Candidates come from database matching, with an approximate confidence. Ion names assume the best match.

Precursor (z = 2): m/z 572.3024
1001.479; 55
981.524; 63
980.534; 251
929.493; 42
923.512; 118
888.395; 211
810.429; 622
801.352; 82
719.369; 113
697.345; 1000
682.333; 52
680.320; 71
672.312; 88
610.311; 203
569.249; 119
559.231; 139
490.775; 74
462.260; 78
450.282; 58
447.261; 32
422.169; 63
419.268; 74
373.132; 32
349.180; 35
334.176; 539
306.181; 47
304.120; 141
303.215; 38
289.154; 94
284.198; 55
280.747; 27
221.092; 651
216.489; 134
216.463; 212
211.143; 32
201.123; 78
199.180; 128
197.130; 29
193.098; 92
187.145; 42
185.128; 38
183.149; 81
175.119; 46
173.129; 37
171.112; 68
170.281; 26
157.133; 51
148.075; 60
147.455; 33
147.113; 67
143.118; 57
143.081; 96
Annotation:
* 147.113 = y1
* 303.215 = y2
* 450.282 = y3
* 610.311 = y4
* 697.345 = y5
* 349.180 = y5 2+
* 810.429 = y6
* 923.512 = y7
* 462.260 = y7 2+
* 980.534 = y8
* 490.775 = y8 2+
* 221.092 = b2
* 334.176 = b3
* 447.261 = b4
* 680.320 = y5-NH3
* 193.098 = a2
* 306.181 = a3
* 419.268 = a4
* 143.118 = int. GL-CO
* 171.112 = int. GL
* 173.129 = int. LS-CO
* 201.123 = int. LS
* 284.198 = int. GLL
Peptide: YGLLSC(cam)FRK
Probability: 99%
PTMs: carbamidomethylation on C6
Elemental formula: C52H82N14O13S
Intensity explained: 65%
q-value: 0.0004
Neutral mass: 1142.590 Da
Cleavage: one end was not made by the enzyme

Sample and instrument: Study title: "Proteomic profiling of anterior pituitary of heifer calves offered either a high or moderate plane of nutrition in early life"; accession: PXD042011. Derived from Bos taurus. Recorded for this sample: material: anterior pituitary; treatment: high plane of nutrition; time: 21 weeks of age. Digestion: trypsin. The measurements used Q Exactive HF as the mass spectrometer and HCD for fragmentation.